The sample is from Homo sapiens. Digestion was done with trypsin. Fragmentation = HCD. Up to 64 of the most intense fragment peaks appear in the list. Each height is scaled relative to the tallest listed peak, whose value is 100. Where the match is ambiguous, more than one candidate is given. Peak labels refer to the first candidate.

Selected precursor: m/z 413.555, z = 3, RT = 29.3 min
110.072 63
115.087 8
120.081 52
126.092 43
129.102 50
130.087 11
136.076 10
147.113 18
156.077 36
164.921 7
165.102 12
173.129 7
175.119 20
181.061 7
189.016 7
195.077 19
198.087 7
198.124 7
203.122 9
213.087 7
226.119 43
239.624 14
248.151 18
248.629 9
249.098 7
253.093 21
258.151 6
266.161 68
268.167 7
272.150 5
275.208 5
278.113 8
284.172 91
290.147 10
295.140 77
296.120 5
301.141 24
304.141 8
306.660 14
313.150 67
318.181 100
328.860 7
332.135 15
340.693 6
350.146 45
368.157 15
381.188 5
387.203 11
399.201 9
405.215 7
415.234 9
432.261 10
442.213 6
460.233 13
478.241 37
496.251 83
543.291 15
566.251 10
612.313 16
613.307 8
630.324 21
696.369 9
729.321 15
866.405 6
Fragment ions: 110.07 = Imm-H, 120.08 = Imm-F, 129.10 = y1-H2O, 130.09 = y1-NH3, 147.11 = y1, 198.12 = int. PQ-CO, 213.09 = int. PD, 226.12 = int. PQ, 239.62 = y4-H2O^2, 248.63 = y4^2, 253.09 = int. DH, 266.16 = y2-H2O, 272.15 = b4^2, 284.17 = y2, 295.14 = int. PQS-H2O, 306.66 = b5-H2O^2, 313.15 = int. PQS, 318.18 = b2, 350.15 = int. PDH, 381.19 = y3-H2O, 399.20 = y3, 415.23 = b3, 478.24 = y4-H2O, 496.25 = y4, 543.29 = b4, 612.31 = b5-H2O, 630.32 = b5, 696.37 = y6
Peptide candidates:
- [Acetyl]-FKPQSLPDHK 0.99
Modifications: acetylation on the N-terminus; Formula: C57H87N15O16; Share of listed intensity explained: 70%; Organism: Homo sapiens